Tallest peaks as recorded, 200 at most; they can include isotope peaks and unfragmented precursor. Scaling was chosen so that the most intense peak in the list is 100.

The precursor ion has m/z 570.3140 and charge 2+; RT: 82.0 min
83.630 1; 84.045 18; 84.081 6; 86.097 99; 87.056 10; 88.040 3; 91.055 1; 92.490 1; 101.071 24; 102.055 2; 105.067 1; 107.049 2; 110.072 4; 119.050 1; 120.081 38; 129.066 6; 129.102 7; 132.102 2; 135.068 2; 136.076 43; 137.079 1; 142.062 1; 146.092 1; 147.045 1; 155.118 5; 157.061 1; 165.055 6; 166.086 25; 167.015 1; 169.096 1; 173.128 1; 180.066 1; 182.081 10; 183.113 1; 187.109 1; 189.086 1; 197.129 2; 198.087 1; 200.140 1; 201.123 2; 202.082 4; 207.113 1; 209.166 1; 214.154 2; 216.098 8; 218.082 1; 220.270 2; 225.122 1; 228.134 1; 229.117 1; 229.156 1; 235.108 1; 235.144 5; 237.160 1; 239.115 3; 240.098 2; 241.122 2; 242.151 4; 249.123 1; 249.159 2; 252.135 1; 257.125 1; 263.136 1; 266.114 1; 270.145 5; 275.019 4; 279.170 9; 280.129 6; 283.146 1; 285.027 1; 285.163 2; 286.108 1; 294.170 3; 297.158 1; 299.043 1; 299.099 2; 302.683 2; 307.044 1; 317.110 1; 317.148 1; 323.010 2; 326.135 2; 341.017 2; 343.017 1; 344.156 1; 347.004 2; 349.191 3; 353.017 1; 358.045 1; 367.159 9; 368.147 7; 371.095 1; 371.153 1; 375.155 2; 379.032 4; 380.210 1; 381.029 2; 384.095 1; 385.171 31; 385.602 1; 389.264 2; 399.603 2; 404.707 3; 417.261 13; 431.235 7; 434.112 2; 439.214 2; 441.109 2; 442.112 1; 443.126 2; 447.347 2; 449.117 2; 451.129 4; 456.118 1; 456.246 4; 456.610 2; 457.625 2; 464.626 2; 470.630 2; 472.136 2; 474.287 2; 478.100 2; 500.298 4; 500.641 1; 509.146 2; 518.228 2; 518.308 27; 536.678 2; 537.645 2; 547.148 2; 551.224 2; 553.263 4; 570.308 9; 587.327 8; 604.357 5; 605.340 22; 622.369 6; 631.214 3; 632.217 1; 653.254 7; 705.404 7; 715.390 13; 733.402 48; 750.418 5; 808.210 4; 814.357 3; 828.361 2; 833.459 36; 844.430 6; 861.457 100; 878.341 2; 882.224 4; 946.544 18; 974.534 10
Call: RFLTSQQLF (near certain)
PTMs: none | Monoisotopic mass: 1138.6135 Da | Explained intensity: 60% | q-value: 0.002 | Source protein: Brefeldin A-inhibited guanine nucleotide-exchange protein 1 (ARFGEF1, Q9Y6D6) | Taxon: Homo sapiens | Neutral mass: 1138.613 Da | Stretches of unproven order: R1-L3
Explained peaks: 84.045 = Imm-Q-NH3 | 86.097 = Imm-L/I | 101.071 = Imm-Q | 120.081 = Imm-F | 166.086 = y1 | 189.086 = internal-TS | 198.087 = internal-SQ-H2O | 214.154 = internal-QL-CO | 216.098 = internal-SQ | 242.151 = internal-QL | 257.125 = internal-QQ | 279.170 = y2 | 294.170 = b5-H2O++ | 317.148 = internal-TSQ | 344.156 = internal-SQQ | 389.264 = a3 | 417.261 = b3 | 431.235 = b7++ | 500.298 = b4-H2O | 518.308 = b4 | 587.327 = b5-H2O | 605.340 = b5 | 705.404 = a6 | 715.390 = b6-H2O | 733.402 = b6 | 833.459 = a7 | 844.430 = b7-NH3 | 861.457 = b7 | 946.544 = a8 | 974.534 = b8

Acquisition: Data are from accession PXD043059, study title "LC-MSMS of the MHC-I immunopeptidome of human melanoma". Biological source: Homo sapiens. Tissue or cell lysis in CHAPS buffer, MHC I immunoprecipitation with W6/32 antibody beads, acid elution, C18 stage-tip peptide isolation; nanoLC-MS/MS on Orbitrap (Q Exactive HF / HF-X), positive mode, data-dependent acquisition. Recorded for this sample: extract: MHC class I immunoprecipitated peptides. Undigested sample; no protease applied.